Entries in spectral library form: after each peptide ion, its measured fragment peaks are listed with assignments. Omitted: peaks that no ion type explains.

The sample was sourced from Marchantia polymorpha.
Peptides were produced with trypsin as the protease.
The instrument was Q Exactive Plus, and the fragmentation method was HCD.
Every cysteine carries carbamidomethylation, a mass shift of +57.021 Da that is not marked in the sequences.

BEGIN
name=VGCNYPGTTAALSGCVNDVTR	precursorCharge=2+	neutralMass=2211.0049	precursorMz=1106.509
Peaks
  1618.783/100 = y16+
  1007.453/34 = y9+
  809.894/29 = y16++
  594.233/28 = b5+
  1120.539/22 = y10+
  1191.574/20 = y11+
  566.238/17 = a5+
  1363.656/16 = y13+
  1262.616/15 = y12+
  920.423/14 = y8+
  577.207/13 = b5-NH3+
  431.168/10 = b4+
  495.164/10 = int. GCNY
  1521.722/9 = y15+
  375.234/8 = y3+
  604.304/8 = y5+
  175.118/7 = y1+
  275.079/7 = int. CN
  800.885/6 = y16-H2O++
  276.165/6 = y2+
  317.127/6 = b3+
  891.422/5 = y17++
  332.101/5 = int. GCN
  414.144/5 = b4-NH3+
  703.368/4 = y6+
  438.144/4 = int. CNY
  133.043/4 = Imm-C(cam)
  278.114/4 = int. NY
  1097.993/4 = prec-NH3++
  490.260/4 = y4+
  499.249/4 = int. PGTTAA
  218.059/3 = int. GC
  1021.431/3 = b10+
  849.355/3 = b8+
  1205.553/3 = b12+
  748.302/3 = b7+
  1003.424/2 = b10-H2O+
END
Confidence: confident